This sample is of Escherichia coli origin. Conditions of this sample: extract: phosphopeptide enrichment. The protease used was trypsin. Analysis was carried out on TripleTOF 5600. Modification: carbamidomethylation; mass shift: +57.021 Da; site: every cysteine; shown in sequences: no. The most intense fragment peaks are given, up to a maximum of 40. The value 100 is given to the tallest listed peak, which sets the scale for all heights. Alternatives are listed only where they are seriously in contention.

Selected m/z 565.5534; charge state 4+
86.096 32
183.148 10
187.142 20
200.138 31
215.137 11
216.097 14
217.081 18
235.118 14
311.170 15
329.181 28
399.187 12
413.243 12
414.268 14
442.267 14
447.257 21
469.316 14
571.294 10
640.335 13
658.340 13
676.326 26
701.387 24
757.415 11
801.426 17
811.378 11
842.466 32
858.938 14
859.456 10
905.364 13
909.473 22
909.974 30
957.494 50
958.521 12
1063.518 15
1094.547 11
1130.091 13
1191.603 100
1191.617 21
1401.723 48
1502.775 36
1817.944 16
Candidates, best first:
- QLSLTGHYAGVTAGQLWTLSR: 60%
Neutral mass: 2258.184 Da
Peak assignments: 957.49 -> y18-NH3^2, 86.10 -> Imm-L/I, 909.97 -> y17^2 isotope, 329.18 -> b3, 909.47 -> y17^2, 1817.94 -> y17, 311.17 -> b3-H2O, 442.27 -> b4, 414.27 -> a4, 858.94 -> y16^2